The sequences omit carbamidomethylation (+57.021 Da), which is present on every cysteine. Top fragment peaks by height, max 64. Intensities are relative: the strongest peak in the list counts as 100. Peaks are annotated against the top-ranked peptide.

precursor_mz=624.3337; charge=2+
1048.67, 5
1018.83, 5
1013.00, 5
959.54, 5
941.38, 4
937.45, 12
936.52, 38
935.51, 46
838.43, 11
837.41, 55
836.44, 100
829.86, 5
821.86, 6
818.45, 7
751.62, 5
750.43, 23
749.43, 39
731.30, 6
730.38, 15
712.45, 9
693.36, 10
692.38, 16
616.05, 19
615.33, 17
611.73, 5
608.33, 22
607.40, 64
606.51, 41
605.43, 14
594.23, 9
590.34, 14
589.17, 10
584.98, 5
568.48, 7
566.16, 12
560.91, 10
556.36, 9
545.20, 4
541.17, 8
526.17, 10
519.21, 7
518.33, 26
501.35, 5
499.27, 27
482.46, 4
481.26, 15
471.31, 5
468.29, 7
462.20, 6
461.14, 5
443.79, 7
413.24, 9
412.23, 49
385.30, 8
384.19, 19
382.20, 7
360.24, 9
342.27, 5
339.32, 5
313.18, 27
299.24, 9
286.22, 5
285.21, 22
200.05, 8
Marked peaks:
360.24  y4
518.33  y6 +GT
605.43  y7 +S
692.38  y8 +S
749.43  y9 +G
836.44  y10 +S
935.51  y11 +V
468.29  y11(2+)
1048.67  y12 +I
200.05  b3 +AGA
313.18  b4 +I
412.23  b5 +V
499.27  b6 +S
556.36  b7 +G
730.38  b9 +SS
959.54  b12 +GTA
342.27  y4-H2O
501.35  y6-NH3
818.45  y10-H2O
481.26  b6-H2O
712.45  b9-H2O
285.21  a4
384.19  a5
471.31  a6
413.24  b5 iso1
519.21  y6 iso1
750.43  y9 iso1
837.41  y10 iso1
Leading candidate: AGAIVSGSSGTAAAK
Confidence: 0.99
Also possible: -
PTMs: none
Theoretical neutral mass: 1246.6517 Da
Share of listed intensity explained: 58%
Cleavages seen: 9 of 14
Source protein: Succinate--CoA ligase [ADP-forming] subunit alpha (sucD, U1EX27)
Protein positions: 252-266
Peptide ends: one end was not made by the enzyme
Residues the ladder does not order: A1-A3, G10-T11, A13-K15

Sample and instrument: The sample was prepared from Cutibacterium granulosum DSM 20700. Proteins were proteolysed with trypsin. Acquisition: CID on Orbitrap Fusion Lumos. MS2 resolution: low (0.5 m/z tolerance).